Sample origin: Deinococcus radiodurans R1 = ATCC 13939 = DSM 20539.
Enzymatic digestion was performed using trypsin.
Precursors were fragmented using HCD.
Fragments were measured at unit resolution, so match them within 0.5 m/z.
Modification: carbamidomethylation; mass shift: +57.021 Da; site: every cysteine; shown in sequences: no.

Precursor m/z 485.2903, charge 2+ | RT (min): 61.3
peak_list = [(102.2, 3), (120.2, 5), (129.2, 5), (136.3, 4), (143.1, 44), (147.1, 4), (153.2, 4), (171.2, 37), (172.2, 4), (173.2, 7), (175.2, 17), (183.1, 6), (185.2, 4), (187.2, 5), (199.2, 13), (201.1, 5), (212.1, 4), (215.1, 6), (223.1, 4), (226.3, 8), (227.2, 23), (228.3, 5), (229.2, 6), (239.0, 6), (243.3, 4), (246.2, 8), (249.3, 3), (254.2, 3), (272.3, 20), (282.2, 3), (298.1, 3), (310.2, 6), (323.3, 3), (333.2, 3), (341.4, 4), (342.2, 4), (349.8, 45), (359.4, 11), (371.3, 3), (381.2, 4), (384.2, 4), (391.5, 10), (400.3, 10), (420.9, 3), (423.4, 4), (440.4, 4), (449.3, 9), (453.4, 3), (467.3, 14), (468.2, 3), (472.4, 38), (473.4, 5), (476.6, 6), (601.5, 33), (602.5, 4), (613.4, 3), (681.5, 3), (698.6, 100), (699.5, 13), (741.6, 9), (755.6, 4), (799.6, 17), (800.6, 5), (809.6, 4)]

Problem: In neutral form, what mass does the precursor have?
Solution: 968.566 Da, calculated as (m/z − 1.00728) × 2.

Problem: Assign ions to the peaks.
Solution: y1 175.2 | y2 246.2 | y3 359.4 | y4 472.4 | y5 601.5 | y6 698.6 | y6^2 349.8 | y7 799.6 | y7^2 400.3 | b2 171.2 | b3 272.3 | y2-NH3 229.2 | y6-NH3 681.5 | y7-H2O^2 391.5 | b2-H2O 153.2 | b3-H2O 254.2 | a2 143.1 | y4 13C 473.4 | y5 13C 602.5 | y6 13C 699.5 | y7 13C 800.6

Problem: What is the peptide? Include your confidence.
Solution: GLTPEILAR
Chance of being right: 99%

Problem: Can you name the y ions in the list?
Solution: y1, y2, y3, y4, y5, y6 and y7.

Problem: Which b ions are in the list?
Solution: b2 and b3.

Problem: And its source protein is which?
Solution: Nucleoside diphosphate kinase (ndk, Q9RRJ1), residues 16 to 24.

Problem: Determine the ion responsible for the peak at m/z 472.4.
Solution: That's y4 at m/z 472.4, in other words the last 4 residues (ILAR), charge 1+.